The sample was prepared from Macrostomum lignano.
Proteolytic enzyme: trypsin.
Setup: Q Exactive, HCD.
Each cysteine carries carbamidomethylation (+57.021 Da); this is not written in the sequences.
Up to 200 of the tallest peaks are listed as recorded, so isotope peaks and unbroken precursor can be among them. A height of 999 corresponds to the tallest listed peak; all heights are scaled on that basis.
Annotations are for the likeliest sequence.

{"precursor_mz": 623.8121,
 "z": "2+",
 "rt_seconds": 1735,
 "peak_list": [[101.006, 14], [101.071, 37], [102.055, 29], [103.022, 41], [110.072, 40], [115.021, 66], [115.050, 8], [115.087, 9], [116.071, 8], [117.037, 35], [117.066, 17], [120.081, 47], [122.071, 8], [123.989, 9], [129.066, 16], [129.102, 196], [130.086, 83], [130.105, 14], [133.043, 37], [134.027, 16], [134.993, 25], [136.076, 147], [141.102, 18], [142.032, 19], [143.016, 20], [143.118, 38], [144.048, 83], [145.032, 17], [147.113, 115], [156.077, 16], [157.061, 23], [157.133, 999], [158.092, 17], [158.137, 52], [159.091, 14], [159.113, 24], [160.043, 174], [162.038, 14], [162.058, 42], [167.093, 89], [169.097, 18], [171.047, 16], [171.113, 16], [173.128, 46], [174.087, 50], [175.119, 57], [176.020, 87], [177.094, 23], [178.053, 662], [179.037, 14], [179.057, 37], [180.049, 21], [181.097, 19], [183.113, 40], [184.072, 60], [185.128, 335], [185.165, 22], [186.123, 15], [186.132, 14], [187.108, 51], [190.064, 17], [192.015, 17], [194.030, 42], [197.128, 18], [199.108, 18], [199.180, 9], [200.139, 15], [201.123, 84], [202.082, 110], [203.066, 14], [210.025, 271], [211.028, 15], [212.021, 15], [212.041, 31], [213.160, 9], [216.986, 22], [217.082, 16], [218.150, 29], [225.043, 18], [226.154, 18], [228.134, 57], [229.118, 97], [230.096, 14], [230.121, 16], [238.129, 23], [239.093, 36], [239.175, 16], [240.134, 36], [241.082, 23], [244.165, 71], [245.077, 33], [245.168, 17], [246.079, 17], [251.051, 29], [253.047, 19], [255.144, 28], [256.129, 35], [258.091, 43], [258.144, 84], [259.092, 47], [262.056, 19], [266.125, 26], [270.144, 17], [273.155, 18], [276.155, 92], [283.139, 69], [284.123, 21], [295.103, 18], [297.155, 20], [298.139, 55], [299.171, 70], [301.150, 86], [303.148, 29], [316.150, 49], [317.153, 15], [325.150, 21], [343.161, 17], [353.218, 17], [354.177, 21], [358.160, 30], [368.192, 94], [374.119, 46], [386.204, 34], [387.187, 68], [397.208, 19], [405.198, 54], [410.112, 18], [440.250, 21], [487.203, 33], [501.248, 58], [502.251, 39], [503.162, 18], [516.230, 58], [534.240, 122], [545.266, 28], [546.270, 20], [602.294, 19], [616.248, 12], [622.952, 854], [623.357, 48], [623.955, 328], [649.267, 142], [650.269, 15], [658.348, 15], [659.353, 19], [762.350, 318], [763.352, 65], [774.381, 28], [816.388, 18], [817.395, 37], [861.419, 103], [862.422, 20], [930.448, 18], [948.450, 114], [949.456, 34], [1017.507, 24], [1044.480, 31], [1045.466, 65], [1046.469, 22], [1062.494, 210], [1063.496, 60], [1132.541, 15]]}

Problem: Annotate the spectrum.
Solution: 147.113 y(1) +K | 276.155 y(2) +E | 405.198 y(3) +E | 534.240 y(4) +E | 649.267 y(5) +D | 762.350 y(6) +L | 861.419 y(7) +V | 948.450 y(8) +S | 1062.494 y(9) +N | 185.128 b(2) +AI | 299.171 b(3) +N | 386.204 b(4) +S | 129.102 y(1)-H2O | 130.086 y(1)-NH3 | 258.144 y(2)-H2O | 387.187 y(3)-H2O | 516.230 y(4)-H2O | 930.448 y(8)-H2O | 1044.480 y(9)-H2O | 1045.466 y(9)-NH3 | 368.192 b(4)-H2O | 157.133 a(2) | 159.113 internal SV-CO | 169.097 internal SV-H2O | 174.087 internal NS-CO | 184.072 internal NS-H2O | 185.165 internal VL-CO | 187.108 internal SV | 200.139 internal IN-CO | 201.123 internal LD-CO | 202.082 internal NS | 213.160 internal VL | 217.082 internal DE-CO | 228.134 internal IN | 229.118 internal LD | 241.082 internal EE-H2O | 245.077 internal DE | 259.092 internal EE | 283.139 internal NSV-H2O | 301.150 internal NSV | 358.160 internal LDE | 374.119 internal DEE | 487.203 internal LDEE | 503.162 internal DEEE | 102.055 Imm-E | 130.105 y(1)-H2O+i | 158.137 a(2)+i | 186.132 b(2)+i | 230.121 internal LD+i | 650.269 y(5)+i | 763.352 y(6)+i | 862.422 y(7)+i | 949.456 y(8)+i | 1046.469 y(9)-NH3+i | 1063.496 y(9)+i

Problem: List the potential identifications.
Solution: AINSVLDEEEK 99%

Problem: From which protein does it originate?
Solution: VWFA domain-containing protein (A0A1I8G8D6), residues 1282 to 1292 (shared; other genes: 2).

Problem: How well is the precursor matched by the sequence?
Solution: The theoretical m/z is 623.8117, which gives an error of +0.6 ppm.

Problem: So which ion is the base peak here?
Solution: The ion a(2) accounts for m/z 157.133: the first 2 residues (AI), charge 1+, minus CO.

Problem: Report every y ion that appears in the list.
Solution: y1, y2, y3, y4, y5, y6, y7, y8 and y9.